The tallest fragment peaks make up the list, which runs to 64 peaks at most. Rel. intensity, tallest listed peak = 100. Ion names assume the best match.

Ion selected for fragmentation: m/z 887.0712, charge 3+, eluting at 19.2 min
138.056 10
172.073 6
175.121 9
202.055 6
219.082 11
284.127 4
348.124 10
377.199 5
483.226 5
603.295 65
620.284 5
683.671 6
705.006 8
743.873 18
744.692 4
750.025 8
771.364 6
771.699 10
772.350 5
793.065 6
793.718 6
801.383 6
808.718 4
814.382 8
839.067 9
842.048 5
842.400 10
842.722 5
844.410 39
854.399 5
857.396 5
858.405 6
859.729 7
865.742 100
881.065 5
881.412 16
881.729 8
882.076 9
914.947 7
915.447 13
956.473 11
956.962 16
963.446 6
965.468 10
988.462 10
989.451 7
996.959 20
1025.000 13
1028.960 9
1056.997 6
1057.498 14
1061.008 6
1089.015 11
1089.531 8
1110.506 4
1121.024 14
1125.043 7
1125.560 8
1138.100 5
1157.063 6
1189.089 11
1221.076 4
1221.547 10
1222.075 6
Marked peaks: 175.121 y1, 219.082 b2, 284.127 b3-CH4SO, 348.124 b3, 377.199 y3, 483.226 b6-CH4SO, 603.295 y5, 620.284 b7-CH4SO, 743.873 y12++, 771.364 y20+++, 771.699 y20+++ isotope, 801.383 y13++, 814.382 y21+++, 857.396 y7-NH3, 858.405 y14++, 865.742 p-CH4SO+++, 881.065 p-H2O+++, 914.947 y15++, 915.447 y15++ isotope, 956.473 y16-CH4SO++, 988.462 y16++, 1025.000 y17-CH4SO++, 1028.960 b18++, 1056.997 y17++, 1057.498 y17++ isotope, 1121.024 y19++, 1221.076 y21++
Top candidate: AM(ox)EAGAHM(ox)INDQWGLQRDPEMAR (prob. 99%)
PTMs: oxidation on M2 and oxidation on M8; Monoisotopic mass: 2658.1737 Da; Error: +6.8 ppm; Explained intensity: 54%; Bond coverage: 12 of 22; Organism: Acididesulfobacillus acetoxydans

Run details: The sample under study is from Acididesulfobacillus acetoxydans. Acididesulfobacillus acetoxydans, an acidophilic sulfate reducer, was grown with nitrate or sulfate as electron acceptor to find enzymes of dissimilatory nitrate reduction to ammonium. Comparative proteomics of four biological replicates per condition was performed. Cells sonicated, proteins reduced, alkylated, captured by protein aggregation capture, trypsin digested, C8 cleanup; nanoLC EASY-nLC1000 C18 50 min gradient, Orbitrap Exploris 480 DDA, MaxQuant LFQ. Experimental condition: strain: DSM 29876; material: cells; medium: anoxic basal medium with glycerol and yeast extract; time: mid-exponential phase; treatment: sulfate as electron acceptor (20 mM sulfate). Protease: trypsin. Measured on Orbitrap Exploris 480 (HCD).